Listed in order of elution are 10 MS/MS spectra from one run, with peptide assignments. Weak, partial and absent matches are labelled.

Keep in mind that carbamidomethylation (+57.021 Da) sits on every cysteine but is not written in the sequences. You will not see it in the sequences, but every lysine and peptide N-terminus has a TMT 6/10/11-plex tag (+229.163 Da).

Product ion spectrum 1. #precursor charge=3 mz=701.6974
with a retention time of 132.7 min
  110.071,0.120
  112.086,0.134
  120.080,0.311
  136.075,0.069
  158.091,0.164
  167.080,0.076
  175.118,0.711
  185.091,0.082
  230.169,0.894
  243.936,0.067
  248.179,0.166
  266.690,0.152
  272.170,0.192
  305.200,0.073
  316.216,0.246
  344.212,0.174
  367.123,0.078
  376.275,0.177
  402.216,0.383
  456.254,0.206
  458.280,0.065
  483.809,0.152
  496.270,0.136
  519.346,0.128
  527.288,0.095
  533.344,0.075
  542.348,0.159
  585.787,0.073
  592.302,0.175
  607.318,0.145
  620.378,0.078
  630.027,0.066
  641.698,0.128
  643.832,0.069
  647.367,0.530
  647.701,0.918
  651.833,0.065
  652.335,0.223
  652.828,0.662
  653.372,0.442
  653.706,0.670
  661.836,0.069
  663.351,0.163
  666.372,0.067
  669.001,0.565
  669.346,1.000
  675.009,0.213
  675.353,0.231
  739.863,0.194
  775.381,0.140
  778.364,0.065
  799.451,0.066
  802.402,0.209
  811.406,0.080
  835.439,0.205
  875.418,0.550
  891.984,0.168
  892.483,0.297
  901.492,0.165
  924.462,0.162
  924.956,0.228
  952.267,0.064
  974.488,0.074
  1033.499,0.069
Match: NM(+15.99)S(+79.97)IKVPGEASTTGR at M+1
Est. probability: 99%
Interpreted peaks: 230.169: cleaved tag; 175.118: y1; 875.418: y9; 316.216: a1; 592.302: y6; 344.212: b1; 158.091: y1-NH3; 112.086: imm R-NH3; 974.488: y10; 666.372: y11++; 778.364: y8

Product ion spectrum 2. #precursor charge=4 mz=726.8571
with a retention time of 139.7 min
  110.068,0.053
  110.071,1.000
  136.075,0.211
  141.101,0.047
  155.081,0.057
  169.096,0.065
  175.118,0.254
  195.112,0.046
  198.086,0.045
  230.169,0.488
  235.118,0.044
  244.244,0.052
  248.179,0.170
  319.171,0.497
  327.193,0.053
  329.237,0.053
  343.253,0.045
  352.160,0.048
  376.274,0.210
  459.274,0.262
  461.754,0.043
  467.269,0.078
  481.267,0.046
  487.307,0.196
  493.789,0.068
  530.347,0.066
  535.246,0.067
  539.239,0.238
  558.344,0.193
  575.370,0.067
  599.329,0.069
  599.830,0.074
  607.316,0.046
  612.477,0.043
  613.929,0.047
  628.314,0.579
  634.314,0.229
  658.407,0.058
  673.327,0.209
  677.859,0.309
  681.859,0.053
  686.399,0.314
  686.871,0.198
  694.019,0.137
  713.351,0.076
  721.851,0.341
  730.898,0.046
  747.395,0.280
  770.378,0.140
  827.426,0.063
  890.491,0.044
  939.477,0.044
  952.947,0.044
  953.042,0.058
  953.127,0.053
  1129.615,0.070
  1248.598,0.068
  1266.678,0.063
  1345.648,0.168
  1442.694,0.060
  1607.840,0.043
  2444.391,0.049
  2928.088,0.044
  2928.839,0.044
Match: TAGPPPGT(+79.97)APAHPPPGGSYHLVTDGSR at M+1
Est. probability: 85%
Interpreted peaks: 110.071: imm H; 319.171: y3; 230.169: cleaved tag; 721.851: y14++; 747.395: y7; 459.274: b3; 175.118: y1; 634.314: y6; 136.075: imm Y; 673.327: y13++; 1345.648: y13; 770.378: y15++; 1129.615: b11-H3PO4; 1248.598: y12; 535.246: y5; 169.096: internal-AP; 1266.678: b12-H3PO4; 1442.694: y14; 155.081: internal-GP; 141.101: internal-AP-CO; 730.898: b14-H3PO4++; 195.112: internal-PP; 890.491: b8-H3PO4; 235.118: internal-HP

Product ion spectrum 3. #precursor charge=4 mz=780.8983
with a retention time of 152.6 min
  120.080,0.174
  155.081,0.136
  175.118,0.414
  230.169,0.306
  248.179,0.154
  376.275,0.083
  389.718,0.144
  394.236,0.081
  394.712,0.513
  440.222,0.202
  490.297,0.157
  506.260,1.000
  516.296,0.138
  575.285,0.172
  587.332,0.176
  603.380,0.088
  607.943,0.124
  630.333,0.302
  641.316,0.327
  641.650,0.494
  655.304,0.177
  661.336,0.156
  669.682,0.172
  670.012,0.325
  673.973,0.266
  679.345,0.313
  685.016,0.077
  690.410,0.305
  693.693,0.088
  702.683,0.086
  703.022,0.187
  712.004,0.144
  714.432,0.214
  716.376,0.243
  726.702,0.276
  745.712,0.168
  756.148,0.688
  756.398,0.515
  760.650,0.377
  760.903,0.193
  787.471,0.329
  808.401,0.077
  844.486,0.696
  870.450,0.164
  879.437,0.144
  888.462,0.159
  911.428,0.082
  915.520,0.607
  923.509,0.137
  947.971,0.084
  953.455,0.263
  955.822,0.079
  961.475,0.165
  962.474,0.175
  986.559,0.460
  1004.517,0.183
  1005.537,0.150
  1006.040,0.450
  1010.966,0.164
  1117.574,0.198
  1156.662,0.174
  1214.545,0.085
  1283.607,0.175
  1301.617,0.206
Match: GSSGGGRPGS(+79.97)PGREGSAGAAGLAAGPSLTTIR at M+2
Est. probability: 90%
Interpreted peaks: 506.260: b10-H3PO4++; 844.486: y8; 915.520: y9; 394.712: b7++; 986.559: y10; 1006.040: y22++ 13C; 175.118: y1; 787.471: y7; 230.169: cleaved tag; 690.410: y6; 673.973: b21+++; 440.222: internal-PGRE; 1156.662: y12; 961.475: b21-H3PO4++; 490.297: y4; 1005.537: y22++; 603.380: y5; 394.236: y7++

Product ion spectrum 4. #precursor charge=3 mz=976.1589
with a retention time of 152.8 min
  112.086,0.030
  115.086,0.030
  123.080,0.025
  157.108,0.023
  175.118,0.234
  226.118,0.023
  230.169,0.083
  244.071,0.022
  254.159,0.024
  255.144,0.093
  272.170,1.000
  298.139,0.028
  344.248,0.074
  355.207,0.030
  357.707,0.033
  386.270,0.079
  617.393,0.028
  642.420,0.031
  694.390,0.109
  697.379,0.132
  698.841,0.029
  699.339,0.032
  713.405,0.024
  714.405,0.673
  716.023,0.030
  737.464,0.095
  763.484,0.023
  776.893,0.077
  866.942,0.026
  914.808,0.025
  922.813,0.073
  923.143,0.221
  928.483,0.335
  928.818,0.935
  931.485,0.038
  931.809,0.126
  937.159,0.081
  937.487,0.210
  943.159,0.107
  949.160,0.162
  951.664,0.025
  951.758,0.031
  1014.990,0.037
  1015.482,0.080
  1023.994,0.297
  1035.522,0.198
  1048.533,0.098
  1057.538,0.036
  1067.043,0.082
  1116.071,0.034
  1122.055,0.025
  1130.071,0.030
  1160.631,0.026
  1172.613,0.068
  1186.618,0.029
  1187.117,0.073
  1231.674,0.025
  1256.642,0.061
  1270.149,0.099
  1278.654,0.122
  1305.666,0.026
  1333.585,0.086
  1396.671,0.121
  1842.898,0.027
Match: RVGGDGPGGGGGGADRGPAGPDVLLTT(+79.97)PR at M+1
Est. probability: 90%
Interpreted peaks: 272.170: y2; 714.405: b5; 1023.994: b22++; 175.118: y1; 697.379: b5-NH3; 1278.654: b27-H3PO4++; 1396.671: b15; 943.159: precursor-H3PO4+++; 255.144: y2-NH3; 230.169: cleaved tag; 1015.482: b22-NH3++; 386.270: b1; 776.893: b16++; 1187.117: b25++ 13C; 1014.990: b22-H2O++; 1057.538: y24-H3PO4++; 357.707: b5++; 699.339: b15++ 13C; 1130.071: b24++; 355.207: y3-H3PO4; 112.086: imm R-NH3; 1186.618: b25++; 698.841: b15++; 254.159: y2-H2O; 157.108: y1-H2O; 226.118: internal-GPA

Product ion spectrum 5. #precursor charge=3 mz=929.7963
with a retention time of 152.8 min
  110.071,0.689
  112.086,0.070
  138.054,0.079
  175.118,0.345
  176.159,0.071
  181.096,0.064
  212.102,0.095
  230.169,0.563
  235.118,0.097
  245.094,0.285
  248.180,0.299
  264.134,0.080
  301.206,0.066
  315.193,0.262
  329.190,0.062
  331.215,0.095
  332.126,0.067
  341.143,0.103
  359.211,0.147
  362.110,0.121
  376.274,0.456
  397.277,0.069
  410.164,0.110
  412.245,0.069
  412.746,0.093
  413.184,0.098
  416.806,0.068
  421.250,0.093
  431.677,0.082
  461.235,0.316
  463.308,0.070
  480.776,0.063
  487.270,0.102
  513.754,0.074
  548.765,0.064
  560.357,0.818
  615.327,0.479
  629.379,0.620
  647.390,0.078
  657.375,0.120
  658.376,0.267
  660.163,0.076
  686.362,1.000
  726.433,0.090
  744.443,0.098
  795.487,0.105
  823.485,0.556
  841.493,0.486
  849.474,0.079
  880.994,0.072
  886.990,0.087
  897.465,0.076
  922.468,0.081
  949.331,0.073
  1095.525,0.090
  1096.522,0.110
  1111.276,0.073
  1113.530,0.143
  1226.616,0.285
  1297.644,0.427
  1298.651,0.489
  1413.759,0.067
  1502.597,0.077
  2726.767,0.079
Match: EQQAPNESLAPM(+15.99)SVHPPS(+79.97)PSK at M+2
Est. probability: 85%
Other contenders: EQQAPNESLAPM(+15.99)S(+79.97)VHPPSPSK at M+2 (15%)
The doubt is over which residue is modified.
Interpreted peaks (top candidate): 686.362: b4; 560.357: y3; 110.071: imm H; 629.379: y4-H3PO4; 230.169: cleaved tag; 823.485: y6-H3PO4; 1298.651: b10 13C; 615.327: b3; 376.274: y1; 1297.644: b10; 461.235: y6++; 245.094: internal-PM(+15.99); 1226.616: b9; 315.193: y4-H3PO4++; 359.211: b1; 1113.530: b8; 362.110: internal-PPS(+79.97); 1096.522: b8-H2O 13C; 341.143: internal-PNE; 487.270: b2; 235.118: internal-HP; 212.102: internal-PN; 331.215: a1; 412.746: y6-H3PO4++ 13C; 726.433: y5-H3PO4; 1095.525: b8-H2O; 897.465: b6; 463.308: y2; 412.245: y6-H3PO4++; 332.126: internal-PM(+15.99)S; 480.776: y7-H3PO4++

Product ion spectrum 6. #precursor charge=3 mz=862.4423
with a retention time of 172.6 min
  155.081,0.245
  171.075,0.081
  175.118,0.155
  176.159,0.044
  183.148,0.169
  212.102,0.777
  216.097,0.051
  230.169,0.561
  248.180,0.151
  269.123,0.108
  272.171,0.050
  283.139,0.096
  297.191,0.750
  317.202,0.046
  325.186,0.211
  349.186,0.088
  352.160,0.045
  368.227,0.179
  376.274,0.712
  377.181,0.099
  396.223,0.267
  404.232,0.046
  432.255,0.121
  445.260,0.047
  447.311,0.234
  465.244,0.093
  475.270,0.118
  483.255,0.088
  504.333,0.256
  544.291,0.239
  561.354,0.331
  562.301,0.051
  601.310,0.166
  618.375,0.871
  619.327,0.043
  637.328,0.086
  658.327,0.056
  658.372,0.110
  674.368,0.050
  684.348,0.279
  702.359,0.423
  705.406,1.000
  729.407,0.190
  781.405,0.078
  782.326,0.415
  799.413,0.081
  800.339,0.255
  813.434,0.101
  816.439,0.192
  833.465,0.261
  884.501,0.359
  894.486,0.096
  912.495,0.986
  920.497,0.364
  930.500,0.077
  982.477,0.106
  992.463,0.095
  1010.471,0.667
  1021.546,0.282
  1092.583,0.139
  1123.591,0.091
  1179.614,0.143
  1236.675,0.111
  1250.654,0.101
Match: SSAS(+79.97)GTPLPGGIASATSQSGGGAK at M+1
Est. probability: 60%
Other contenders: SSASGT(+79.97)PLPGGIASATSQSGGGAK at M+1 (35%)
The doubt is over which residue is modified.
Interpreted peaks (top candidate): 705.406: y6; 912.495: b8-H3PO4; 618.375: y5; 212.102: internal-PGG; 376.274: y1; 1010.471: b8; 230.169: cleaved tag; 702.359: b6-H3PO4; 782.326: b6-H2O; 920.497: y8; 561.354: y4; 1021.546: y9; 396.223: internal-PGGIA; 833.465: y7; 504.333: y3; 800.339: b6; 155.081: internal-PG; 544.291: b4-H3PO4; 447.311: y2; 325.186: internal-LPGG; 816.439: y7-NH3; 601.310: b5-H3PO4; 1179.614: y11; 1092.583: y10; 475.270: b3; 1236.675: b12-H3PO4; 982.477: a8; 1250.654: y12; 992.463: b8-H2O; 1123.591: b11-H3PO4; 483.255: internal-PGGIAS; 799.413: b7-H3PO4; 216.097: internal-SQ; 317.202: b1; 404.232: b2

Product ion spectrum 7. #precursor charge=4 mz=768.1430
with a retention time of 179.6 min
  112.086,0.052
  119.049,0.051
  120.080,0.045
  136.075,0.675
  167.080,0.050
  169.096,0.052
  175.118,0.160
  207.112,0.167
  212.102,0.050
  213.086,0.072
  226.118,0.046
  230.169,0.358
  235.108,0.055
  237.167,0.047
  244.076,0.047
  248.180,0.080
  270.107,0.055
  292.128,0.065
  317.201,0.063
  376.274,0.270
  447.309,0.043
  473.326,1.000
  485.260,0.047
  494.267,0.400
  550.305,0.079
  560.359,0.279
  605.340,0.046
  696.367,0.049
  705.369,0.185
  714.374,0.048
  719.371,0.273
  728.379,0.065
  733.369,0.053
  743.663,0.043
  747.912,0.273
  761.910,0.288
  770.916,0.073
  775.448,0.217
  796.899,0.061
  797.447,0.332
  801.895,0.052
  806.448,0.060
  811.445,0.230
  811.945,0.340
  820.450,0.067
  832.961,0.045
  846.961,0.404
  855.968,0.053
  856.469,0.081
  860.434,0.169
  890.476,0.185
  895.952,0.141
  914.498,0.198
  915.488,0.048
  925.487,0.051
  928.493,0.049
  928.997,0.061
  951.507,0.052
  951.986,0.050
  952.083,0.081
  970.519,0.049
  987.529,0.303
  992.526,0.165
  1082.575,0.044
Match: SSNQSPLRPGSSLVAY(+79.97)QPN(+0.98)GGTSPK at M+1
Est. probability: 85%
Interpreted peaks: 473.326: y2; 136.075: imm Y; 846.961: b15-H2O++; 494.267: y8++; 230.169: cleaved tag; 811.945: b14-H2O++ 13C; 987.529: y8; 761.910: b13-H2O++; 560.359: y3; 376.274: y1; 811.445: b14-H2O++; 775.448: y6; 890.476: y7; 705.369: b12-H2O++; 856.469: b15++ 13C; 550.305: b8++; 770.916: b13++; 213.086: internal-PN(+0.98); 820.450: b14++; 317.201: b1; 270.107: internal-PN(+0.98)G; 733.369: b5; 855.968: b15++; 112.086: imm R-NH3; 925.487: b7-H2O; 714.374: b12++; 485.260: y8-H2O++; 237.167: y2++; 226.118: internal-QP; 1082.575: b8-NH3

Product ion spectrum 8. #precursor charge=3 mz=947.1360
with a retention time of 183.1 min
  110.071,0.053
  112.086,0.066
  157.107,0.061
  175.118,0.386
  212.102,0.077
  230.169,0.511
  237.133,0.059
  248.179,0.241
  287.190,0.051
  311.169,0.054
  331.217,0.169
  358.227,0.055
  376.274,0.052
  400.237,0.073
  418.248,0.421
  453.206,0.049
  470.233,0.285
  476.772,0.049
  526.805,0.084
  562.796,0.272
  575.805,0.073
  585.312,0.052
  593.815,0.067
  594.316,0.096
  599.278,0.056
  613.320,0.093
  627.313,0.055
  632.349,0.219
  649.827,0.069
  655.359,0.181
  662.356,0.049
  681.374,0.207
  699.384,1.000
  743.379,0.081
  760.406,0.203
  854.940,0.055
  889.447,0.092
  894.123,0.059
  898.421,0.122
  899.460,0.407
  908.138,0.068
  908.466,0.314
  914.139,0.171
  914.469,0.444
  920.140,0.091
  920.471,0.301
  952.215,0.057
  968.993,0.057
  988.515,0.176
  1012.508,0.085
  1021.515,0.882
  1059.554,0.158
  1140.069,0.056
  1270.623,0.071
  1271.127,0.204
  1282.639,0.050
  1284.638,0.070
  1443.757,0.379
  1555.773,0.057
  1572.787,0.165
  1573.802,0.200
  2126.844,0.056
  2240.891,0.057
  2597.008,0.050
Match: TSPTT(+79.97)PRTDEPSSLAVEQPNVFR at M+1
Est. probability: 95%
Interpreted peaks: 699.384: b5-H3PO4; 1021.515: y18++; 230.169: cleaved tag; 914.469: precursor-H3PO4+++ 13C; 418.248: b2; 175.118: y1; 1443.757: y13; 470.233: internal-PRTD; 632.349: y5; 760.406: y6; 1573.802: y14 13C; 988.515: y8; 914.139: precursor-H3PO4+++; 331.217: b1; 1572.787: y14; 1059.554: y9; 889.447: y7; 1012.508: y18-H2O++; 743.379: y6-NH3; 212.102: internal-PN; 400.237: b2-H2O; 112.086: imm R-NH3; 157.107: y1-H2O; 1555.773: y14-NH3; 599.278: internal-PRTDE; 311.169: internal-PNV; 476.772: b7-H3PO4++

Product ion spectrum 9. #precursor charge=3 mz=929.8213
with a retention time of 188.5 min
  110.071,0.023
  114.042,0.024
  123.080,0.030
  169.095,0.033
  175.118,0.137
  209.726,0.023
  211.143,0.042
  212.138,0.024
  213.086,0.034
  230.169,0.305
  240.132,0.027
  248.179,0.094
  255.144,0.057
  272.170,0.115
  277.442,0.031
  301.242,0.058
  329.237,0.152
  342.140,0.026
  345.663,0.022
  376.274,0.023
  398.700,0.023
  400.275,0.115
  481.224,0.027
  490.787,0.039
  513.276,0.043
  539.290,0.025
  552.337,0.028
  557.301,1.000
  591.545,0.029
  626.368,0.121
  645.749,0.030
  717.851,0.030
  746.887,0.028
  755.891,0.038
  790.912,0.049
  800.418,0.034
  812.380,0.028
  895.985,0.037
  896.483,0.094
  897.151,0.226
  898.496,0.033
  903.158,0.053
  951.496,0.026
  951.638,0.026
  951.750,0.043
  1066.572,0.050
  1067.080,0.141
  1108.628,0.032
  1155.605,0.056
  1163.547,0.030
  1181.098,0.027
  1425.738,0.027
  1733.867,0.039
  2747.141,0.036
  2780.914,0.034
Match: VAPEPTRSAGSGS(+79.97)TAPLLIDPSTPR at M+1
Est. probability: 30%
Other contenders: VAPEPTRSAGS(+79.97)GSTAPLLIDPSTPR at M+1 (20%); VAPEPTRS(+79.97)AGSGSTAPLLIDPSTPR at M+1 (20%); VAPEPTRSAGSGST(+79.97)APLLIDPSTPR at M+1 (15%)
The doubt is over which residue is modified.
Interpreted peaks (top candidate): 557.301: y5; 230.169: cleaved tag; 329.237: b1; 1067.080: b20-H3PO4++ 13C; 175.118: y1; 626.368: b4; 272.170: y2; 400.275: b2; 896.483: b17-H3PO4++ 13C; 301.242: a1; 255.144: y2-NH3; 1066.572: b20-H3PO4++; 790.912: b15-H3PO4++; 513.276: internal-PTRSA; 211.143: internal-PL; 490.787: b7++; 895.985: b17-H3PO4++; 213.086: internal-DP; 169.095: internal-AP; 898.496: y8; 1108.628: y10; 552.337: internal-PLLID; 539.290: y5-H2O

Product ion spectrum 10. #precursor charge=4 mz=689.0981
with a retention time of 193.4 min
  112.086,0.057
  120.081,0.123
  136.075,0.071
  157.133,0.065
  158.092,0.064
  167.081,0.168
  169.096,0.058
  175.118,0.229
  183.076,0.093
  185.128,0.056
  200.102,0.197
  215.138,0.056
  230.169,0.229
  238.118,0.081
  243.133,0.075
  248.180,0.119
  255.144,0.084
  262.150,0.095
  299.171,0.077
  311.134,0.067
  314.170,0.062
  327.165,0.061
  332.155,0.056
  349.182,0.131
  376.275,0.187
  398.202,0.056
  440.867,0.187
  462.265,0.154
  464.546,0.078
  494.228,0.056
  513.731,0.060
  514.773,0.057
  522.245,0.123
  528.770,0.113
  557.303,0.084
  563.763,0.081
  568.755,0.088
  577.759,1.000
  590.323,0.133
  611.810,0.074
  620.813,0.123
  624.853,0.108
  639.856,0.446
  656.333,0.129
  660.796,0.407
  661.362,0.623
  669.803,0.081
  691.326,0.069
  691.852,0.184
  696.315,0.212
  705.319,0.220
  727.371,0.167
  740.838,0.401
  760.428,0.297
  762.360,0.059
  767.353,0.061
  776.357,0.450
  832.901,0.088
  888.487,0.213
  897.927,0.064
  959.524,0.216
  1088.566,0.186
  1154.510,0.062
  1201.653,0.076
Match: SRSQS(+79.97)GGGQPSAAALEAQVAQLSSR at M+1
Est. probability: 45%
Other contenders: S(+79.97)RSQSGGGQPSAAALEAQVAQLSSR at M+1 (30%); SRS(+79.97)QSGGGQPSAAALEAQVAQLSSR at M+1 (25%)
The doubt is over which residue is modified.
Interpreted peaks (top candidate): 577.759: b9++; 661.362: y6; 776.357: b14++; 660.796: b11-H2O++; 740.838: b13++; 760.428: y7; 175.118: y1; 230.169: cleaved tag; 705.319: b12++; 959.524: y9; 888.487: y8; 696.315: b12-H2O++; 200.102: internal-AQ; 1088.566: y10; 691.852: b13-H3PO4++; 727.371: b14-H3PO4++; 462.265: y4; 590.323: y5; 349.182: y3; 656.333: b12-H3PO4++; 620.813: b11-H3PO4++; 528.770: b9-H3PO4++; 262.150: y2; 568.755: b9-H2O++; 832.901: b15++; 669.803: b11++; 299.171: internal-AQV; 1201.653: y11; 243.133: internal-LE; 157.133: internal-AL-CO; 158.092: y1-NH3; 1154.510: b9; 314.170: internal-ALE; 327.165: internal-PSAA; 767.353: b14-H2O++; 513.731: b8++; 112.086: imm R-NH3; 215.138: internal-LE-CO; 332.155: y3-NH3; 398.202: internal-PSAAA; 185.128: internal-AL

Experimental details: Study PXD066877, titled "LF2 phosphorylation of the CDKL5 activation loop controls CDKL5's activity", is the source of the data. Taxonomy: Chlamydomonas reinhardtii. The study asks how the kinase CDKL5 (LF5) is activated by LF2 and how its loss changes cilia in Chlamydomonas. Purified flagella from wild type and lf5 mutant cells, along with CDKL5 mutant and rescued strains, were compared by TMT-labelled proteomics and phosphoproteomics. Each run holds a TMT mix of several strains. The sample: method: TMT 6-plex, Q Exactive Plus. The protease here was trypsin. Frag. method: HCD.